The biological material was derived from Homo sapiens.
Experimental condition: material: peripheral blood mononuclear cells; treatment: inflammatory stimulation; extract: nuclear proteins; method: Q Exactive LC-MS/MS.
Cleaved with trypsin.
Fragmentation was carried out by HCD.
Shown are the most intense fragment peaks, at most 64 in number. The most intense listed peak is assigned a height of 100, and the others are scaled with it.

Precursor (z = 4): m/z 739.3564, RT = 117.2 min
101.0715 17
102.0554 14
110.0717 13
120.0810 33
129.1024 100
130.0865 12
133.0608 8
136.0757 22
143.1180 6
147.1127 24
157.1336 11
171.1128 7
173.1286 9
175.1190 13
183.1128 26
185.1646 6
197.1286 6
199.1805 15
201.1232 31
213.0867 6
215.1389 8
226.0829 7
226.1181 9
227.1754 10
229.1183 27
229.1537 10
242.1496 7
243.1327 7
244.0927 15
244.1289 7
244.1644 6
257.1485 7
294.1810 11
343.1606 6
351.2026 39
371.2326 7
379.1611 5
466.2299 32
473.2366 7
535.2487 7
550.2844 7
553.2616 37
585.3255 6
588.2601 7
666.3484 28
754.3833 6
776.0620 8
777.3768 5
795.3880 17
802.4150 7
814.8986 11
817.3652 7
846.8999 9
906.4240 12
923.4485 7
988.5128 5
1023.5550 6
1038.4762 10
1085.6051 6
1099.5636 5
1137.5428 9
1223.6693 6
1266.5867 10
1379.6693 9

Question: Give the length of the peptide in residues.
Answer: 27 residues.

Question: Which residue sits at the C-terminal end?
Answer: It is lysine (K).

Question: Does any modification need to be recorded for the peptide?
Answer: Yes. Modification entry: deamidation on N24.

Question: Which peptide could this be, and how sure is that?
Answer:
1. IDGTDKATQDSDTVKLEVDQELSN[Deamidated]GFK (firm)

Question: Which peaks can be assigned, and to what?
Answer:
101.07  imm Q
102.06  imm E
120.08  imm F
129.10  y1-H2O+
130.09  y1-NH3+
147.11  y1+
201.12  a2+
215.14  int. LE-CO
229.12  b2+
243.13  int. LE
244.09  int. QD
244.13  int. DK
294.18  y2+
343.16  int. VDQ
351.20  y3+
466.23  y4+
535.25  y5-H2O+
553.26  y5+
666.35  y6+
754.38  y13++
777.38  y7-H2O+
795.39  y7+
906.42  y8-NH3+
923.45  y8+
1038.48  y9+
1137.54  y10+
1266.59  y11+
1379.67  y12+

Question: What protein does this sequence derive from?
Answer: Torsin-1A-interacting protein 1 (TOR1AIP1, Q5JTV8), residues 444 to 470.

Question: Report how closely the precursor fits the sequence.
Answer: The error is -2.5 ppm relative to the theoretical m/z of 739.3583.

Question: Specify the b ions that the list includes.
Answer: b2.